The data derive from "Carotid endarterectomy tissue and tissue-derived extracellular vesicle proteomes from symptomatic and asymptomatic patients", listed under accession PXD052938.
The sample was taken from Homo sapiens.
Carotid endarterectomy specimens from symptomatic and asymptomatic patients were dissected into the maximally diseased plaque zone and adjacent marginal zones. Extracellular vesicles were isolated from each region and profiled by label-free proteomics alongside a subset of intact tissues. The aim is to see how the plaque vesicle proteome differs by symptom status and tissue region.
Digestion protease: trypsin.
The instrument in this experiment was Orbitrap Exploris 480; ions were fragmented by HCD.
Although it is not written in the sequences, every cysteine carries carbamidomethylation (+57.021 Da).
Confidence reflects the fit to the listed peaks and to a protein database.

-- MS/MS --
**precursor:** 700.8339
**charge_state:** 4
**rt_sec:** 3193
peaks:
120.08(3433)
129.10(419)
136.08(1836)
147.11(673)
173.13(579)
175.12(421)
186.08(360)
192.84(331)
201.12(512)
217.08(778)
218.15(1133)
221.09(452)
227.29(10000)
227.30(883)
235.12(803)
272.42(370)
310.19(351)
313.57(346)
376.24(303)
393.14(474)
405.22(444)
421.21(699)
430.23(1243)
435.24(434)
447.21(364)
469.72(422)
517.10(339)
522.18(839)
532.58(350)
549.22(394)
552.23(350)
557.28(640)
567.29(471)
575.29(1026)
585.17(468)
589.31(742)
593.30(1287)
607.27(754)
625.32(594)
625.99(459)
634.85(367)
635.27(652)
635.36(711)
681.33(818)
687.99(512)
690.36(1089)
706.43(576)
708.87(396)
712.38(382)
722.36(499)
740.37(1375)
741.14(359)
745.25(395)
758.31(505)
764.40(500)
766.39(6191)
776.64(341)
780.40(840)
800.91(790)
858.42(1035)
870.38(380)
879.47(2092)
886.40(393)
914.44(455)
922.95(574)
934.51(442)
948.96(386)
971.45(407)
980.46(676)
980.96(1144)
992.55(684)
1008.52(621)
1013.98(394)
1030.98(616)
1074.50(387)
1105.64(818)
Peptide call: PHGISTFTDEDNAM(+15.99)YLLVVNHPDAK
Reliability: 99%
Modifications: oxidation on M14; Elemental formula: C123H186N32O41S; Calculated mass: 2799.3174 Da; Mass error: -3.9 ppm; Bonds covered: 18 of 24; Source protein: Serum paraoxonase/arylesterase 1 (PON1, P27169); Position in protein: 114-138; Observed mass: 2799.306 Da; Termini: one end was not made by the enzyme; Order not fixed by the main ion series: P1-H2, G3-I4, S5-T6, N12-M14, P22-D23
Fragment assignments: y(1) 147.11, y(2) 218.15, y(4) 430.23, y(5) 567.29, y(6) 681.33, y(7) 780.40, y(8) 879.47, y(9) 992.55, y(10) 1105.64, y(11)^2+ 634.85, y(14)^2+ 800.91, y(15)^2+ 858.42, y(16)^2+ 922.95, y(17)^2+ 980.46, y(18)^2+ 1030.98, b(2) 235.12, b(4) 405.22, b(6) 593.30, b(7) 740.37, b(8)^2+ 421.21, y(1)-H2O 129.10, y(2)-NH3 201.12, y(17)-H2O^2+ 971.45, b(6)-H2O 575.29, b(7)-H2O 722.36, b(9)-H2O^2+ 469.72, b(14)-NH3^2+ 758.31, a(7) 712.38, TD internal 217.08, imm F 120.08, imm Y 136.08, y(17)^2+ 13C 980.96